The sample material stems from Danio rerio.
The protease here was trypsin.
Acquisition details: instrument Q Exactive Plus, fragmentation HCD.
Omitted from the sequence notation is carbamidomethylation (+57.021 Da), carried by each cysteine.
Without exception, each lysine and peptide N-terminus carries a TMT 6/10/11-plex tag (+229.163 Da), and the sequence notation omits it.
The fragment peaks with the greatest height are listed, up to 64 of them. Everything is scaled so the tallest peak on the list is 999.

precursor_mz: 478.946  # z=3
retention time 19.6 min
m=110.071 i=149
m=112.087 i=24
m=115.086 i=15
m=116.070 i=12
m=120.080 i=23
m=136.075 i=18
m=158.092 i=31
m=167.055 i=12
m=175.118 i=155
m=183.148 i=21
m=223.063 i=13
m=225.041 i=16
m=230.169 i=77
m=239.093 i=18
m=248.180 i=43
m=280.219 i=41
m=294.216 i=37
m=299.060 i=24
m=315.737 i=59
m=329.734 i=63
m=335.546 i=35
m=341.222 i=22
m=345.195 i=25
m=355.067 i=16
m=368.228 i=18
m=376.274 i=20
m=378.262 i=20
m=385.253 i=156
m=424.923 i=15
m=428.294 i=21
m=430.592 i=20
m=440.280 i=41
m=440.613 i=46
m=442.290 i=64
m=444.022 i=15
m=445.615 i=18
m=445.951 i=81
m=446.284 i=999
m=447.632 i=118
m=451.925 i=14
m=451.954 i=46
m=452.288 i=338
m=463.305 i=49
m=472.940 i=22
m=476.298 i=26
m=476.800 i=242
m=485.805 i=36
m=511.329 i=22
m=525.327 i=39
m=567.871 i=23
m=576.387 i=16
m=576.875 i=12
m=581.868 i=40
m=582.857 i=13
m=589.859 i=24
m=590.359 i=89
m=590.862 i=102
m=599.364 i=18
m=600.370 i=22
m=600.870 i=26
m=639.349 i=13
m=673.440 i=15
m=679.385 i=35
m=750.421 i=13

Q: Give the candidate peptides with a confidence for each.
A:
1. KAPQS[Phospho]PLR | 0.99

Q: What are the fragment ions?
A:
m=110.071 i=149 none
m=112.087 i=24 immonium R-NH3
m=115.086 i=15 none
m=116.070 i=12 none
m=120.080 i=23 none
m=136.075 i=18 none
m=158.092 i=31 y1-NH3
m=167.055 i=12 none
m=175.118 i=155 y1
m=183.148 i=21 none
m=223.063 i=13 none
m=225.041 i=16 none
m=230.169 i=77 tag ion
m=239.093 i=18 none
m=248.180 i=43 none
m=280.219 i=41 none
m=294.216 i=37 b1 2+
m=299.060 i=24 none
m=315.737 i=59 none
m=329.734 i=63 b2 2+
m=335.546 i=35 none
m=341.222 i=22 none
m=345.195 i=25 none
m=355.067 i=16 none
m=368.228 i=18 y3-NH3
m=376.274 i=20 none
m=378.262 i=20 b3 2+
m=385.253 i=156 y3
m=424.923 i=15 none
m=428.294 i=21 none
m=430.592 i=20 none
m=440.280 i=41 none
m=440.613 i=46 none
m=442.290 i=64 b4 2+
m=444.022 i=15 none
m=445.615 i=18 none
m=445.951 i=81 none
m=446.284 i=999 precursor-H3PO4 3+
m=447.632 i=118 none
m=451.925 i=14 none
m=451.954 i=46 none
m=452.288 i=338 none
m=463.305 i=49 none
m=472.940 i=22 precursor-H2O 3+
m=476.298 i=26 none
m=476.800 i=242 b5-H3PO4 2+
m=485.805 i=36 none
m=511.329 i=22 none
m=525.327 i=39 b6-H3PO4 2+
m=567.871 i=23 none
m=576.387 i=16 none
m=576.875 i=12 none
m=581.868 i=40 b7-H3PO4 2+
m=582.857 i=13 none
m=589.859 i=24 none
m=590.359 i=89 none
m=590.862 i=102 none
m=599.364 i=18 none
m=600.370 i=22 none
m=600.870 i=26 none
m=639.349 i=13 none
m=673.440 i=15 none
m=679.385 i=35 y6-H3PO4
m=750.421 i=13 y7-H3PO4